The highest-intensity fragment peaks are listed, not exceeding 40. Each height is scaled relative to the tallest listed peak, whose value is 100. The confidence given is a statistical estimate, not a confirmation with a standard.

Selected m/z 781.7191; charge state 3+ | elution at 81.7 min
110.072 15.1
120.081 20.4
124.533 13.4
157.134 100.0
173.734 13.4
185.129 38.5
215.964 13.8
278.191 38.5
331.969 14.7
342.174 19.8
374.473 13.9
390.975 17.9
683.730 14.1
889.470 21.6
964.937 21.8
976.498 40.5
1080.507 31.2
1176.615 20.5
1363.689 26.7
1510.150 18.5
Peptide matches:
#1 AIEEGVNHMWTVSAFQQHPR[+6.0201] | 90%
Elemental formula: C97[13C]6H153N31O30S | Calculated monoisotopic mass: 2342.1322 Da | Mass error: +1.4 ppm | Share of listed intensity explained: 62% | Cleavages seen: 6 of 19 | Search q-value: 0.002 | Measured neutral mass: 2342.135 Da | Residues the ladder does not order: A1-I2, E3-W10, T11-V12, A14-Q17, P19-R20
Peak annotations:
mz,ion
110.072,Imm-H
120.081,Imm-F
157.134,a2
185.129,b2
278.191,y2
889.470,y7
964.937,b17^2+
976.498,y8
1176.615,y10

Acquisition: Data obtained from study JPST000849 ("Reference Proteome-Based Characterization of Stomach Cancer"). The sample is from Homo sapiens. Conditions of this sample: strain: SNU-1; material: cells; health: stomach cancer; fraction: fraction 7. Digestion enzyme: trypsin. Tandem mass spectra were obtained on Q Exactive by means of HCD fragmentation.